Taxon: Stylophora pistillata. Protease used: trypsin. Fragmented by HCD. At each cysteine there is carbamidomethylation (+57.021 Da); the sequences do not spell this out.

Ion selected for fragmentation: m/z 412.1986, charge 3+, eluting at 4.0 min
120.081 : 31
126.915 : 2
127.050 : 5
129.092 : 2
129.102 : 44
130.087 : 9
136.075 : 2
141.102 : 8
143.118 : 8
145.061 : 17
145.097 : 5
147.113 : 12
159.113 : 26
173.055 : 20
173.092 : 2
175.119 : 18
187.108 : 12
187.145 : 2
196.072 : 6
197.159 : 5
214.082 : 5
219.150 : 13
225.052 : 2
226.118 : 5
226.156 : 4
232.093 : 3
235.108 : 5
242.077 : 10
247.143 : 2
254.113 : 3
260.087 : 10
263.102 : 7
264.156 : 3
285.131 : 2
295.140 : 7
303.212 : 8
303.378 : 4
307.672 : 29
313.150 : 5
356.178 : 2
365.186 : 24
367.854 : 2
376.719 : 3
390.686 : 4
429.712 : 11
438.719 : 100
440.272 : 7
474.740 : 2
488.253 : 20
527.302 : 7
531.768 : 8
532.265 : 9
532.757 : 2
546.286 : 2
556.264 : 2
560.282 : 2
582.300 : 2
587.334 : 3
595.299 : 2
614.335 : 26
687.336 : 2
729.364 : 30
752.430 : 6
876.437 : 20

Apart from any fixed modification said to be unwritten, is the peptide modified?
The answer is no.

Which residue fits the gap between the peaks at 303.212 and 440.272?
A difference of 137.060 is observed; it matches histidine (H), residue mass 137.059.

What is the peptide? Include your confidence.
1. DGSVFDSSHKR, probability 0.99

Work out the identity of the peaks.
120.081 → imm. F
145.061 → a2
159.113 → SV-CO internal
173.055 → b2
175.119 → y1
187.108 → SV internal
219.150 → VF-CO internal
232.093 → a3
235.108 → FD-CO internal
242.077 → b3-H2O
247.143 → VF internal
260.087 → b3
263.102 → FD internal
264.156 → y4++
303.212 → y2
307.672 → y5++
356.178 → y6-H2O++
365.186 → y6++
429.712 → y7-H2O++
438.719 → y7++
440.272 → y3
488.253 → y8++
527.302 → y4
531.768 → y9++
532.265 → y9++ isotope
560.282 → y10++
614.335 → y5
729.364 → y6
876.437 → y7